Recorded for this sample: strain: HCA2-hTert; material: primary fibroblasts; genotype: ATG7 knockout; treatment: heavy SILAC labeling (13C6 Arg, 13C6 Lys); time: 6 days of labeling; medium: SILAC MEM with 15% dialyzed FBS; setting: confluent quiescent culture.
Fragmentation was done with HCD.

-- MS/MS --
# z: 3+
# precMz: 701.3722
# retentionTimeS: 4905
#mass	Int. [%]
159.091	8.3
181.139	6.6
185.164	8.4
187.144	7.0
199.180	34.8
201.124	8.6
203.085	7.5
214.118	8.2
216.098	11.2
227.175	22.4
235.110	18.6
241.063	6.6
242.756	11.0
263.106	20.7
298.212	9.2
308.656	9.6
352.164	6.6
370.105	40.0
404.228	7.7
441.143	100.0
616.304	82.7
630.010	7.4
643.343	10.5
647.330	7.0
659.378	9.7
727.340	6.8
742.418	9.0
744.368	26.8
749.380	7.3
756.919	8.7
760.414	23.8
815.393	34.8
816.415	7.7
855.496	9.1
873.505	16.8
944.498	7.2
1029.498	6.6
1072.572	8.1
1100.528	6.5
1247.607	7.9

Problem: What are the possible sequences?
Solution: LIAMVDVIFADVAQPDQTR - high

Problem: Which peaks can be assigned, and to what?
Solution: y3 at 404.228; y5 at 616.304; y5++ at 308.656; y6 at 744.368; y7 at 815.393; y9 at 1029.498; y10 at 1100.528; y11 at 1247.607; b2 at 227.175; b3 at 298.212; b6 at 643.343; b7 at 742.418; b8 at 855.496; y6-NH3 at 727.340; a2 at 199.180; internal-AM at 203.085

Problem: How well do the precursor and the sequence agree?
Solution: Calculated m/z 701.3699 implies an error of +3.3 ppm.

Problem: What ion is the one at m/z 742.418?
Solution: At m/z 742.418 the ion is b7, which denotes the first 7 residues (LIAMVDV), charge 1+.

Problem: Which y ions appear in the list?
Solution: y3, y5, y6, y7, y9, y10 and y11.